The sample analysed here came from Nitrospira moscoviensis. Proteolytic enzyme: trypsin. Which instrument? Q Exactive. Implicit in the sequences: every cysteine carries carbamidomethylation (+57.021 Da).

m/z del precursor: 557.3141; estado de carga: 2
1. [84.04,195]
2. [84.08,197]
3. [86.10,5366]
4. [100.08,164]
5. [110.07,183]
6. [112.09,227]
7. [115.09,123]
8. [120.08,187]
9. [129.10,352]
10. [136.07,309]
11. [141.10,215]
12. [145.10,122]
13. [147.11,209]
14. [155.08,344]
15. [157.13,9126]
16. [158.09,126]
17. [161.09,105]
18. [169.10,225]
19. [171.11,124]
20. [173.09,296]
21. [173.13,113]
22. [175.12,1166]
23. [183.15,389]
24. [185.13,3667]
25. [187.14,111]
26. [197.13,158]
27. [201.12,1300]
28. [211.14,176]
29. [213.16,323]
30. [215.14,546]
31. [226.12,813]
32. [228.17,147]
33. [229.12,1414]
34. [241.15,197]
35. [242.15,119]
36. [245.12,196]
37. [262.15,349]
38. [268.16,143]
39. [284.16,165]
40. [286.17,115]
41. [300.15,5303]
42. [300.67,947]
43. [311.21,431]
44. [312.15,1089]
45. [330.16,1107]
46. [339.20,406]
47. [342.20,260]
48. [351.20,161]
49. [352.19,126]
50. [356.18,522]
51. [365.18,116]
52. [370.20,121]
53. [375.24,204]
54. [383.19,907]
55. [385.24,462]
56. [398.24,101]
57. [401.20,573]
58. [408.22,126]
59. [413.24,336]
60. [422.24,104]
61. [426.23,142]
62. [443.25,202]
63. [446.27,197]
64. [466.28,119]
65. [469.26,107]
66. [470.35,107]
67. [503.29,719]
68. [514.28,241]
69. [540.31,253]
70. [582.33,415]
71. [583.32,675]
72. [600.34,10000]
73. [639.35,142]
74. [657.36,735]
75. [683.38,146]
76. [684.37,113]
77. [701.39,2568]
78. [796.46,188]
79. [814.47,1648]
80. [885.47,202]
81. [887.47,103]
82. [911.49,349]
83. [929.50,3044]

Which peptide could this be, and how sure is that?
AIDLTPGALSR (confidence 99%)

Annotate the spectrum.
175.12: y1, 262.15: y2, 375.24: y3, 446.27: y4, 503.29: y5, 600.34: y6, 300.67: y6(2+), 701.39: y7, 351.20: y7(2+), 814.47: y8, 929.50: y9, 185.13: b2, 300.15: b3, 413.24: b4, 514.28: b5, 158.09: y1-NH3, 245.12: y2-NH3, 582.33: y6-H2O, 583.32: y6-NH3, 683.38: y7-H2O, 684.37: y7-NH3, 342.20: y7-H2O(2+), 796.46: y8-H2O, 911.49: y9-H2O, 157.13: a2, 385.24: a4, 155.08: internal PG, 173.13: internal LS-CO, 187.14: internal LT-CO, 197.13: internal LT-H2O, 201.12: internal LS, 215.14: internal LT, 226.12: internal PGA, 229.12: internal ID, 242.15: internal GAL, 312.15: internal DLT-H2O, 330.16: internal DLT, 339.20: internal PGAL, 426.23: internal PGALS, 86.10: imm(L/I), 112.09: imm(R-NH3)